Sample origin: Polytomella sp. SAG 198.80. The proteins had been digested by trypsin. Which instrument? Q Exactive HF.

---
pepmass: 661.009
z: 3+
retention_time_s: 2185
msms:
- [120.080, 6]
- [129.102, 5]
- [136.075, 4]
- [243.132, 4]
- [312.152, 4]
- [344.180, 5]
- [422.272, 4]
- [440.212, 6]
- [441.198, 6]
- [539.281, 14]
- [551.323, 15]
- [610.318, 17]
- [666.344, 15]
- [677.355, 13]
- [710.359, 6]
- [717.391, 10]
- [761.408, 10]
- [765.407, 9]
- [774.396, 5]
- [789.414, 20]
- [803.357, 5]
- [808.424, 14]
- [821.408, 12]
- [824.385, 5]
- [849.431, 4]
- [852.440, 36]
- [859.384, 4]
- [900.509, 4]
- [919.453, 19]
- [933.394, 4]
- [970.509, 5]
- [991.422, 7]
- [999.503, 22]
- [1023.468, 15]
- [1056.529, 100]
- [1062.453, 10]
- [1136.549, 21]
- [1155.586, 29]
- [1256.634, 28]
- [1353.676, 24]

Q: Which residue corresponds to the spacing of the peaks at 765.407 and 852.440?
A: Gap 87.033: serine (S), residue mass 87.032.

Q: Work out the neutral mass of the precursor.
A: Using (m/z − 1.00728) × 3, the mass is 1980.005 Da.

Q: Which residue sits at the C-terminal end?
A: Lysine (K)

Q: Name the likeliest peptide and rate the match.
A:
  QSLEVAPTVGFSVDEFKK | 99%

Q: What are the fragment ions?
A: 1056.53 [y9] | 852.44 [y7] | 1155.59 [y10] | 1256.63 [y11] | 1353.68 [y12] | 999.50 [y8] | 610.32 [b6-H2O] | 551.32 [y4] | 666.34 [y5] | 808.42 [b8-H2O] | 539.28 [b5-H2O] | 677.36 [y12²⁺] | 765.41 [y6] | 120.08 [imm(F)] | 441.20 [b4-NH3] | 440.21 [b4-H2O] | 129.10 [y1-H2O] | 422.27 [y3] | 243.13 [int. LE] | 312.15 [b3-NH3]

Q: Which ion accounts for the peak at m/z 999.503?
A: The signal at m/z 999.503 corresponds to y8, namely the last 8 residues (FSVDEFKK), charge 1+.

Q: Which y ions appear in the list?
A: y3, y4, y5, y6, y7, y8, y9, y10, y11 and y12.

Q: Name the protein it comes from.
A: ADP-ribosylation factor-like protein 6 (PPAR00522_LOCUS1552, A0A6U0TTM1, Polytomella parva), residues 43 to 60.

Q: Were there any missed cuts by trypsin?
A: The missed-cleavage count is 1, with no cut after K17.